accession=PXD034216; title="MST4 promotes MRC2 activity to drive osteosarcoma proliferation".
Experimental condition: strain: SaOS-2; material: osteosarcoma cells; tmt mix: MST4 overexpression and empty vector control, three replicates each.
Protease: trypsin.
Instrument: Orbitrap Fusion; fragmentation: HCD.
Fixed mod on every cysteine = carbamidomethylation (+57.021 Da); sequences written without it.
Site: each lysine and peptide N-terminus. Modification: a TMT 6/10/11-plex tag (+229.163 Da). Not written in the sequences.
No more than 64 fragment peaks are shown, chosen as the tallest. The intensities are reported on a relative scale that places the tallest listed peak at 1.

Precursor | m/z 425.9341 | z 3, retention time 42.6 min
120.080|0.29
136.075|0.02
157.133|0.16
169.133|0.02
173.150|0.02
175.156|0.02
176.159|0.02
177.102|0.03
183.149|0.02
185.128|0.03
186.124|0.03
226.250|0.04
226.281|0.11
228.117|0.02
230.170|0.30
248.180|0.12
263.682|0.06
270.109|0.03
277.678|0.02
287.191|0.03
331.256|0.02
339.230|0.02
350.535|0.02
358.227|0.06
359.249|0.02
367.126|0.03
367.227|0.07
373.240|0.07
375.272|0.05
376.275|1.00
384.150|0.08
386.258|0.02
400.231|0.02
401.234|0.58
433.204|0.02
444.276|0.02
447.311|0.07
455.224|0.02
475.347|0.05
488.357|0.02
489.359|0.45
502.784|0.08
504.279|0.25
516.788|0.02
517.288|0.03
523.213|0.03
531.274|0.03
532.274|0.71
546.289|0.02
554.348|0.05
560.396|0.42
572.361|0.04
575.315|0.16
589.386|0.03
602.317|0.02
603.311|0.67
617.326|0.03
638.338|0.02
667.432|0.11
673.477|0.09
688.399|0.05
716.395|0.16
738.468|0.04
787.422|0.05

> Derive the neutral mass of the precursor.
Evaluating 3 × (m/z − 1.00728) gives 1274.780 Da.

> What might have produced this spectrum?
GNMALAIK
ID confidence: confident, 99%

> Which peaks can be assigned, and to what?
[(157.133, "internal-AL-CO"), (185.128, "internal-AL"), (230.170, "cleaved tag"), (287.191, "b1"), (359.249, "y1-NH3"), (373.240, "a2"), (376.275, "y1"), (401.234, "b2"), (489.359, "y2"), (504.279, "a3"), (532.274, "b3"), (560.396, "y3"), (575.315, "a4"), (603.311, "b4"), (673.477, "y4"), (688.399, "a5"), (716.395, "b5")]

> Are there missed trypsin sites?
There are none.

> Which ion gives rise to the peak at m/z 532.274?
m/z 532.274 represents b3, namely the first 3 residues (GNM), charge 1+.